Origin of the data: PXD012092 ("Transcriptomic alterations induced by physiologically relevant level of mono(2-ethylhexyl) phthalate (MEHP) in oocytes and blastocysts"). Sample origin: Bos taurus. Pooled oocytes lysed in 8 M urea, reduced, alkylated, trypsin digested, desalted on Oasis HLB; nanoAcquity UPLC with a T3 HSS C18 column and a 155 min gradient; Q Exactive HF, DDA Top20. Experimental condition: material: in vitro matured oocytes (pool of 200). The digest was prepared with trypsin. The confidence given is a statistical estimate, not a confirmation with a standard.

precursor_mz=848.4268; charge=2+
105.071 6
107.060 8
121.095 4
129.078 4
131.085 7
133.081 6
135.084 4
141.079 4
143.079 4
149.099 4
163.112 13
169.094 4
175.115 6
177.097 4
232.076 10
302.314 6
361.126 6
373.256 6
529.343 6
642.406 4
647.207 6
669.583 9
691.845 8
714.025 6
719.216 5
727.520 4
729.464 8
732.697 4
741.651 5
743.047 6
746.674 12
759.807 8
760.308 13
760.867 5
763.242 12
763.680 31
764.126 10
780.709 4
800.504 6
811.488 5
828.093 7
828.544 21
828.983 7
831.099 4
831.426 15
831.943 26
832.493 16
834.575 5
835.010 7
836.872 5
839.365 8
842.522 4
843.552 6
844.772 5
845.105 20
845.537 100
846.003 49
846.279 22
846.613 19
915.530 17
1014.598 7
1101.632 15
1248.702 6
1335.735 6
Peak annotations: y3 +VVR at 373.256, y5 +GV at 529.343, y7 +SL at 729.464, y8 +A at 800.504, y9 +D at 915.530, y10 +V at 1014.598, y11 +S at 1101.632, y12 +F at 1248.702, y13 +S at 1335.735, b2 +AC(cam) at 232.076
Putative peptide: AC(cam)ESFSVDASLGVVVR
Estimated probability: 0.90
Modifications: carbamidomethylation on C2; Chemical formula: C72H118N20O25S; Calculated mass: 1694.8298 Da; Share of listed intensity explained: 13%; Bond coverage: 10 of 15; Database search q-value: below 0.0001; Protein: Protein-arginine deiminase (PADI6, A0AAA9TGP5); Protein's organism: Bos taurus; Observed mass: 1694.839 Da; Order not shown by the fragments: A1-C2, S10-L11, G12-V13, V14-R16